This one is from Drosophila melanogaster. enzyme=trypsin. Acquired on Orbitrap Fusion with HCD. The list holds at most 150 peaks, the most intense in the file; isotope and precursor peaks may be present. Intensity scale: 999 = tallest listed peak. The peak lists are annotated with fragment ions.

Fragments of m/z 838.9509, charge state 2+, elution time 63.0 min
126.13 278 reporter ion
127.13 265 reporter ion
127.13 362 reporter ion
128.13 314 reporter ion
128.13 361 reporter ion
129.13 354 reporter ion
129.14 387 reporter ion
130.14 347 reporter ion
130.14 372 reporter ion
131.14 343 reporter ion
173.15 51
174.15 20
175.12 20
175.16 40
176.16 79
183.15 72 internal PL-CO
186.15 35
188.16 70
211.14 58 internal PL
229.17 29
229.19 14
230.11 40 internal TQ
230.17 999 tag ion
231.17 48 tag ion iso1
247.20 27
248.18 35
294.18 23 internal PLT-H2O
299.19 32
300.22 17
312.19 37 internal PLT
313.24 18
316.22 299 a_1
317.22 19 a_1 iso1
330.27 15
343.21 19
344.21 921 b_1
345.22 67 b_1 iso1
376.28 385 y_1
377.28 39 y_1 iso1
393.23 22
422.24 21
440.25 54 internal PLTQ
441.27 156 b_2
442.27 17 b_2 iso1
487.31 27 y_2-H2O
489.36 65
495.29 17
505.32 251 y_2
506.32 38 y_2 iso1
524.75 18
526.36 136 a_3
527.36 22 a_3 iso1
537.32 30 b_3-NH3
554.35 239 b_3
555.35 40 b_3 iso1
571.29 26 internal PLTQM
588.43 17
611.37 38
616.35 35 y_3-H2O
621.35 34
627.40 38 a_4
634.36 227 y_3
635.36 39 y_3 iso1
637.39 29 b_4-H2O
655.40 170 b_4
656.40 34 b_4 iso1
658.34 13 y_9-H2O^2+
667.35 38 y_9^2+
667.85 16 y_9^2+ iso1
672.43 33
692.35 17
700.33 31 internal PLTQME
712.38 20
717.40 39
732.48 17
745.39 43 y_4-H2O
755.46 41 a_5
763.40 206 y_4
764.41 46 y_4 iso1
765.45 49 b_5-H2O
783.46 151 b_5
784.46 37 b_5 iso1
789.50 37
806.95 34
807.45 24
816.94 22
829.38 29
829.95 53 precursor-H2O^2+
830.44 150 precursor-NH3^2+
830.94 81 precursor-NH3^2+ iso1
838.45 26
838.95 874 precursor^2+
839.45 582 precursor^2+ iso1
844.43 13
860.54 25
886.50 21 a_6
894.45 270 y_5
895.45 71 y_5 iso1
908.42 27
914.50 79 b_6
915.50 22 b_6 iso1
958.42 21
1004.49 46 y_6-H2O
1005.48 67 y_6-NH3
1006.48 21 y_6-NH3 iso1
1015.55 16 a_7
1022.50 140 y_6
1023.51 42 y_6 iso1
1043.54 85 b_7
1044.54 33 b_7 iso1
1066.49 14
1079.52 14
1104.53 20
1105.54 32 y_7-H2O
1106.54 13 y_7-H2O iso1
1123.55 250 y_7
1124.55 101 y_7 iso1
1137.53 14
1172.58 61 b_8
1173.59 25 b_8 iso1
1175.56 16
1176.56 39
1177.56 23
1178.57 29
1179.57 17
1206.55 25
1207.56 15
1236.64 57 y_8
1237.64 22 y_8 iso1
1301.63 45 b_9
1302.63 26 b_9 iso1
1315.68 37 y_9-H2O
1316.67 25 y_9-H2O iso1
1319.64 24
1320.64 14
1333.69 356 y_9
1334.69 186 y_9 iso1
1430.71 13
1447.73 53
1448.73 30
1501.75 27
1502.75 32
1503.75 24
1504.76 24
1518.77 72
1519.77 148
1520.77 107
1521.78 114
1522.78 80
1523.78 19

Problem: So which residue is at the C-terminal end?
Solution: It is lysine (K).

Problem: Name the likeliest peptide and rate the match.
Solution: (tmt)-NPLTQMEEEK(tmt) [99%]
Probably co-isolated: (tmt)-VM(ox)TDTDTGASISTEAGGSVLK(tmt) (3+, m/z 838.77): y_2 489.36; y_3 588.43; b_4 692.35; y_5 732.48; y_6 789.50; y_7 860.54; b_6 908.42; b_8 1066.49; b_9 1137.53